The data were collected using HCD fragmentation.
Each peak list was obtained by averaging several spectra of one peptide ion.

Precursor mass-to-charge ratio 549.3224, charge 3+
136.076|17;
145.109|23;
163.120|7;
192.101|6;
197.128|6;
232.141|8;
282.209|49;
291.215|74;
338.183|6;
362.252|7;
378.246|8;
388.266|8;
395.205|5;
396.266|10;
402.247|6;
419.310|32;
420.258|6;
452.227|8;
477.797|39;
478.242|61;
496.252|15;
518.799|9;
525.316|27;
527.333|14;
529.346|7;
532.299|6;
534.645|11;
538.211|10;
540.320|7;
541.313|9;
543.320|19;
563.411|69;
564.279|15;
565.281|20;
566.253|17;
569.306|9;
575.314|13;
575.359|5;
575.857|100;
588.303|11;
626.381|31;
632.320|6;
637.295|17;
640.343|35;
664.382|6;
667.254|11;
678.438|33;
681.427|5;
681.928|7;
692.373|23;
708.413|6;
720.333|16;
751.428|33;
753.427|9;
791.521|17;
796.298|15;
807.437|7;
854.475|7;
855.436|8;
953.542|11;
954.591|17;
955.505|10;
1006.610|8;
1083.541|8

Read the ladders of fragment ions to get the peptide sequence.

Precursor m/z 549.3224 at 3+ works out to 1644.945 Da neutral mass.

y ladder (C-terminus first), start = water + proton (19.018):
y1 291.215: +272.197 = K(+144.10)
y2 563.411: +272.196 = K(+144.10)
y3 678.438: +115.027 = D
y4 791.521: +113.083 = L/I
y5 954.591: +163.070 = Y
Intact peptide (MH+) less the final y ion: 691.36 = a gap (residues unknown)

b series read N-terminus first; origin at a proton (1.007):
b1 232.141: +231.134 = S with the terminal +144.10
b2 395.205: +163.064 = Y
b3 496.252: +101.047 = T
b5 692.373: +196.121 = perhaps P + V (order unknown)
b6 855.436: +163.063 = Y
b8 1083.541: +228.105 = perhaps D + L/I, or E + V, or M + P, or N + N (order unknown)
Mass difference, last b ion to MH+ minus H2O: 544.40 = possibly K(+144.10) + K(+144.10)

What the steps support is [+144.1021]-SYT[gap 196.121]YLDK[+144.1021]K[+144.1021]; they leave the rest open. L stands for leucine or isoleucine, which have the same mass.

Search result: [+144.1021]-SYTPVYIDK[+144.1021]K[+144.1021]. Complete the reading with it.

PV weighs 196.121, for the gap of 196.121.
The whole peptide comes to 1644.945 Da, against 1644.945 measured.

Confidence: very high
Peaks accounted for: 291.22: y1+, 563.41: y2+, 282.21: y2++, 678.44: y3+, 791.52: y4+, 396.27: y4++, 954.59: y5+, 477.80: y5++, 527.33: y6++, 575.86: y7++, 626.38: y8++, 232.14: b1+, 395.21: b2+, 496.25: b3+, 692.37: b5+, 855.44: b6+, 1083.54: b8+, 478.24: b3-H2O+, 664.38: a5+, 543.32: prec-H2O+++, 197.13: int. PV, 588.30: int. PVYID, 136.08: imm(Y), 145.11: tag ion